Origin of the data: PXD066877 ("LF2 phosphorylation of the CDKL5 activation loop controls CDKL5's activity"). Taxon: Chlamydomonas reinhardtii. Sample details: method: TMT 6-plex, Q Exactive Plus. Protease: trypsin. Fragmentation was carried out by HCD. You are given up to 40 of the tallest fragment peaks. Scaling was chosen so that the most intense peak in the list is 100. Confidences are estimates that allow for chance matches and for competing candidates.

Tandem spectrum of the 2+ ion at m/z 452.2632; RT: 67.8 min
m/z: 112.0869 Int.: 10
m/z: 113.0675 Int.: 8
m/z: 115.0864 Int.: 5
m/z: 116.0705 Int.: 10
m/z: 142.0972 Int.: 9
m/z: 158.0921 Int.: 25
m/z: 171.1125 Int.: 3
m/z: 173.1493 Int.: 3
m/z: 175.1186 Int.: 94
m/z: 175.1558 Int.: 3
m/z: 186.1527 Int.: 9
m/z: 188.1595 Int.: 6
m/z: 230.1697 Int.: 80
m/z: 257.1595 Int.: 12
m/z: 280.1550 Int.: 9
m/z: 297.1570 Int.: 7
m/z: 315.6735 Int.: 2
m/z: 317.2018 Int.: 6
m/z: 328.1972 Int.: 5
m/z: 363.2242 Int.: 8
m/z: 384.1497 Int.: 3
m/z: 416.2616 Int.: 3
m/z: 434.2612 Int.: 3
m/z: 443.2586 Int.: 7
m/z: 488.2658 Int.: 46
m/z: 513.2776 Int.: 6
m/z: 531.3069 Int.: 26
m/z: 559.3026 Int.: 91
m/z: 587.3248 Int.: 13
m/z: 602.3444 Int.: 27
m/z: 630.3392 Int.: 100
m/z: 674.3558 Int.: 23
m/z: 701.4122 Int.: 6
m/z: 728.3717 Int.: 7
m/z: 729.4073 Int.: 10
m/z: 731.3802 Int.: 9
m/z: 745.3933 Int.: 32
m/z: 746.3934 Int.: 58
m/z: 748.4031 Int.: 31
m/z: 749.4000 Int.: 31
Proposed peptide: [+229.1629]-SGNAAVR
Estimated confidence: fairly high
Alternative assignments: none
Mods: a TMT 6/10/11-plex tag on the N-terminus
Molecular formula: C34[13C]4H67N12[15N]O12
Monoisotopic mass: 902.5137 Da
Precursor error: -2.0 ppm
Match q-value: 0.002
Observed mass: 902.512 Da
Residues the ladder does not order: G2-N3
Peak annotations:
m/z: 112.0869 Int.: 10 (immonium R-NH3)
m/z: 113.0675 Int.: 8 (?)
m/z: 115.0864 Int.: 5 (?)
m/z: 116.0705 Int.: 10 (?)
m/z: 142.0972 Int.: 9 (?)
m/z: 158.0921 Int.: 25 (y1-NH3+)
m/z: 171.1125 Int.: 3 (internal AV)
m/z: 173.1493 Int.: 3 (?)
m/z: 175.1186 Int.: 94 (y1+)
m/z: 175.1558 Int.: 3 (?)
m/z: 186.1527 Int.: 9 (?)
m/z: 188.1595 Int.: 6 (?)
m/z: 230.1697 Int.: 80 (tag ion)
m/z: 257.1595 Int.: 12 (y2-NH3+)
m/z: 280.1550 Int.: 9 (?)
m/z: 297.1570 Int.: 7 (?)
m/z: 315.6735 Int.: 2 (?)
m/z: 317.2018 Int.: 6 (b1+)
m/z: 328.1972 Int.: 5 (y3-NH3+)
m/z: 363.2242 Int.: 8 (?)
m/z: 384.1497 Int.: 3 (?)
m/z: 416.2616 Int.: 3 (y4+)
m/z: 434.2612 Int.: 3 (?)
m/z: 443.2586 Int.: 7 (precursor-H2O++)
m/z: 488.2658 Int.: 46 (b3+)
m/z: 513.2776 Int.: 6 (y5-NH3+)
m/z: 531.3069 Int.: 26 (a4+)
m/z: 559.3026 Int.: 91 (b4+)
m/z: 587.3248 Int.: 13 (y6+)
m/z: 602.3444 Int.: 27 (a5+)
m/z: 630.3392 Int.: 100 (b5+)
m/z: 674.3558 Int.: 23 (?)
m/z: 701.4122 Int.: 6 (a6+)
m/z: 728.3717 Int.: 7 (?)
m/z: 729.4073 Int.: 10 (b6+)
m/z: 731.3802 Int.: 9 (?)
m/z: 745.3933 Int.: 32 (?)
m/z: 746.3934 Int.: 58 (?)
m/z: 748.4031 Int.: 31 (?)
m/z: 749.4000 Int.: 31 (?)